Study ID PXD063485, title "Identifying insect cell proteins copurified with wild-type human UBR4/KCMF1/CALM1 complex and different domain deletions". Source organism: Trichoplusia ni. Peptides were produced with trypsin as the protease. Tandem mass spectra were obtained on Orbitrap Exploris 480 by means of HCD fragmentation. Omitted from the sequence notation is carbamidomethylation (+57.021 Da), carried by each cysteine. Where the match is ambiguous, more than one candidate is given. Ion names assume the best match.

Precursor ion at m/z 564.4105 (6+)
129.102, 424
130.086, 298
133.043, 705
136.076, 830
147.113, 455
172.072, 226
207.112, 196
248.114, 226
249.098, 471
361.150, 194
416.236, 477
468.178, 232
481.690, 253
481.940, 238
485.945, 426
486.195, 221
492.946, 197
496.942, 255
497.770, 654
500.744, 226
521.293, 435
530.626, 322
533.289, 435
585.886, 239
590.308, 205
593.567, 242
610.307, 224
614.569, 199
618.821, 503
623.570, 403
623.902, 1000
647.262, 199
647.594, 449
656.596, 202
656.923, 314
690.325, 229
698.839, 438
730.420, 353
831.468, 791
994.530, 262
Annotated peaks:
ion	m/z
y1+	147.113
y6+	730.420
y7+	831.468
y7++	416.236
y8+	994.530
y8++	497.770
y9++	533.289
y10++	590.308
y11++	618.821
y12++	698.839
y1-H2O+	129.102
y1-NH3+	130.086
y11-NH3++	610.307
y12-NH3++	690.325
b2-H2O+	248.114
b2-NH3+	249.098
int. GN	172.072
immonium C(cam)	133.043
immonium Y	136.076
Match: QHMDEYHGENPHHCNVCGNAYTNERALK (fairly high, 90%)
Formula: C139H205N47O47S3
Precursor error: -1.9 ppm
Bond coverage: 8 of 27
From protein: Zinc finger protein 91-like (LOC113507241, A0A7E5X0B4)
Location: 818-845
Protein's organism: Trichoplusia ni
Neutral mass: 3380.419 Da
Order taken from the database: Q1-V16, N23-L27